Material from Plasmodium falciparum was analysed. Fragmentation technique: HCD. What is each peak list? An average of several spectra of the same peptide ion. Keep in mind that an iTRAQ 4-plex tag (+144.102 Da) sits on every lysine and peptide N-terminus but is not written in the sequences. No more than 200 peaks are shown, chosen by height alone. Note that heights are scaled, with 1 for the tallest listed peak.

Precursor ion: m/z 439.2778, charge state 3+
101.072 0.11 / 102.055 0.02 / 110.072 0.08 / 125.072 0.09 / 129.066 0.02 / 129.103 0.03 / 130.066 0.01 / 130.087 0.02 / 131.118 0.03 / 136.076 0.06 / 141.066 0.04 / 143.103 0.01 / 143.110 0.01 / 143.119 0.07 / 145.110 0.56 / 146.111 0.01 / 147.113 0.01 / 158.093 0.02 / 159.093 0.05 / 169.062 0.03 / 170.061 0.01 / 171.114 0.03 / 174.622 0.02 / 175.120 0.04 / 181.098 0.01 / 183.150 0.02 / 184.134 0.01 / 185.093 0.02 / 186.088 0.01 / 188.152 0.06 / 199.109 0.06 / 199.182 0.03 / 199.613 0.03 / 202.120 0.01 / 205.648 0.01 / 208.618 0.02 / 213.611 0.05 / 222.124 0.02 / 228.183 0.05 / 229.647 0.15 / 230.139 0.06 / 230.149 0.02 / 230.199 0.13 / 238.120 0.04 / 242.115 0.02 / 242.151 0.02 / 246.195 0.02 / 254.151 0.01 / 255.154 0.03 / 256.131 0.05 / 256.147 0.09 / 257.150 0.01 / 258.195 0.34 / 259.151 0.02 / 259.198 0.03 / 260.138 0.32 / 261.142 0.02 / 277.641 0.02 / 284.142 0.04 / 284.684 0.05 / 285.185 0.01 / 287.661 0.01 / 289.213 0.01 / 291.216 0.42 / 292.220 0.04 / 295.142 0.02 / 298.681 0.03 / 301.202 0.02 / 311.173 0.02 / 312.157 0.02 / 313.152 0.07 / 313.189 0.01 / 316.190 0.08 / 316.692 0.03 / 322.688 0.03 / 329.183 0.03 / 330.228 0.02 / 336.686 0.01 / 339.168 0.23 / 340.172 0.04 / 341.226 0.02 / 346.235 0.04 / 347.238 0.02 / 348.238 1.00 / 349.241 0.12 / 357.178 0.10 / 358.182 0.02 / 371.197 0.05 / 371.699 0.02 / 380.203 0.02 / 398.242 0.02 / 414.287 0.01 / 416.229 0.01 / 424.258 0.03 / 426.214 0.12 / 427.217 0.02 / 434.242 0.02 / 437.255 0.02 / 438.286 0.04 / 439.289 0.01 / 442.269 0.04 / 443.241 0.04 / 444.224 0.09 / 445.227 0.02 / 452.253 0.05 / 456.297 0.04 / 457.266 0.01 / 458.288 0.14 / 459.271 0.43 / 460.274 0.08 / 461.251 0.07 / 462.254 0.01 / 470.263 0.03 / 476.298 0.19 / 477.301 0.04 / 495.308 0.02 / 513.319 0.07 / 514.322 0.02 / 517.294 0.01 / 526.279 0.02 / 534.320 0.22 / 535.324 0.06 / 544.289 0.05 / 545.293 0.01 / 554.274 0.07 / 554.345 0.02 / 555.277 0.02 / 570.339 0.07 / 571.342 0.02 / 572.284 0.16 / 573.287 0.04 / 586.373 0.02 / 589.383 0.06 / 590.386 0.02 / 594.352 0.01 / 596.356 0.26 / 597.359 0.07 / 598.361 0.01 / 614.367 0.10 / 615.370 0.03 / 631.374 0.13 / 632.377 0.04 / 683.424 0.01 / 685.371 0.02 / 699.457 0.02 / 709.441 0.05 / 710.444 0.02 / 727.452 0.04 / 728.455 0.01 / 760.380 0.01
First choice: IPTGTLIQGK
Probability: 99%
Mods: only the fixed ones | Molecular formula: C54[13C]6H106N14[15N]2O16 | Calculated mass: 1314.8115 Da | Explained intensity: 52% | Order taken from the database: P2-T3
Marked peaks: Q immonium (101.072), whole tag (145.110), whole tag 13C (146.111), y2^2 (174.622), y3-17^2 (230.139), a1 (230.199), int(PTG-18) (238.120), int(PTG) (256.131), b1 (258.195), b1 13C (259.198), y1 (291.216), y1 13C (292.220), y2-18 (330.228), y2 (348.238), y2 13C (349.241), int(PTGT) (357.178), int(PTGT) 13C (358.182), b3 (456.297), y3-18 (458.288), y3-17 (459.271), y3-17 13C (460.274), int(PTGTL) (470.263), y3 (476.298), y3 13C (477.301), b4-18 (495.308), b4 (513.319), b4 13C (514.322), a5 (586.373), y4 (589.383), y4 13C (590.386), b5-18 (596.356), b5-18 13C (597.359), b5-18 13C2 (598.361), b5 (614.367), b5 13C (615.370), a6 (699.457), b6-18 (709.441), b6-18 13C (710.444), b6 (727.452), b6 13C (728.455)